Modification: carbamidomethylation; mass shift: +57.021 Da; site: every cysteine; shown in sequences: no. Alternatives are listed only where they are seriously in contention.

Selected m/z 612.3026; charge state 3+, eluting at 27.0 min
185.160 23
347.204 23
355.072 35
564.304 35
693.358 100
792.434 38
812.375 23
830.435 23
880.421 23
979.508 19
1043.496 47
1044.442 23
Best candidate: LVTHNAEDYVEFELR
Estimated confidence: 90%
Other candidates: nothing close
Calculated monoisotopic mass: 1833.8897 Da; Mass error: -2.0 ppm; Matched intensity: 64%; Backbone bonds with an ion: 4 of 14; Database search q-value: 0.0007; Residues whose order the peaks leave open: L1-D8, F12-R15
Ions assigned: 564.304 (y4) | 693.358 (y5) | 792.434 (y6) | 880.421 (b8) | 1043.496 (b9) | 185.160 (a2)

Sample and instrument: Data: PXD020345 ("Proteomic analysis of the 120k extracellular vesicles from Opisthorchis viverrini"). This one is from Opisthorchis viverrini. The study characterises the proteome of purified 120k extracellular vesicles secreted by adult Opisthorchis viverrini liver flukes. The vesicles were split by sequential extraction into surface peptides released by trypsin shaving, intravesicular cargo proteins and membrane proteins. Cargo and membrane proteins were each run on a gel and cut into five slices. Conditions of this sample: material: 120k extracellular vesicles from adult worm excretory/secretory products; medium: RPMI 1640 with 1% glucose; extract: intravesicular cargo proteins (sonication release); fraction: gel slice 2. Cleavage enzyme: trypsin. The instrument in this experiment was TripleTOF 6600.